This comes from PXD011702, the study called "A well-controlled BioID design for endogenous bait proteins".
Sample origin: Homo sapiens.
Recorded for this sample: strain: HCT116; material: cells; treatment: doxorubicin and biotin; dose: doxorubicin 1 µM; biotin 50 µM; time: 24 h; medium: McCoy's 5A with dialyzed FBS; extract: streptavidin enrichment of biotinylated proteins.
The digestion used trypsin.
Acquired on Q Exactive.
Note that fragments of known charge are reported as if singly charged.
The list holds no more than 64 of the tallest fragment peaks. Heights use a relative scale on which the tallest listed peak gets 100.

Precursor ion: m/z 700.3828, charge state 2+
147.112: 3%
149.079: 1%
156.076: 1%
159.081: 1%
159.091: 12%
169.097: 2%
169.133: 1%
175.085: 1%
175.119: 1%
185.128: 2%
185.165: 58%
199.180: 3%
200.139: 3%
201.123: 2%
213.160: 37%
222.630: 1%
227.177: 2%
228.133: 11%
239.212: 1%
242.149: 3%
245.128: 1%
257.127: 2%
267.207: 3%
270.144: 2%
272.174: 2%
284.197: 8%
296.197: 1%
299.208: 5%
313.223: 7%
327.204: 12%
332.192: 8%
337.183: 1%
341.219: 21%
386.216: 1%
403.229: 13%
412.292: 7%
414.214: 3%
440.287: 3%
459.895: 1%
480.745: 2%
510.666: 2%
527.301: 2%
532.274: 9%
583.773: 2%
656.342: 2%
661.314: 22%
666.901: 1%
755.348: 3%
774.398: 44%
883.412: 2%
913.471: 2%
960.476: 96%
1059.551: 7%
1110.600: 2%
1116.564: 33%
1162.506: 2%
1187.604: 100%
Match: VIAGVWLEEAGQK (99%)
Modified residues: none
Formula: C64H102N16O19
Monoisotopic mass: 1398.7507 Da
Share of listed intensity explained: 88%
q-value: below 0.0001
Taxon: Homo sapiens
Labelled peaks:
- y11, 1187.604
- y8, 960.476
- a2, 185.165
- y7, 774.398
- b2, 213.160
- y10, 1116.564
- y6, 661.314
- b4, 341.219
- y4, 403.229
- Imm-W, 159.091
- AGV internal, 228.133
- y5, 532.274
- b3, 284.197
- y3, 332.192
- a4, 313.223
- a5, 412.292
- y9, 1059.551
- y1, 147.112
- AGVW internal, 414.214
- b5, 440.287
- IAG internal, 242.149
- y8++, 480.745
- IA internal, 185.128
- AGQ internal, 257.127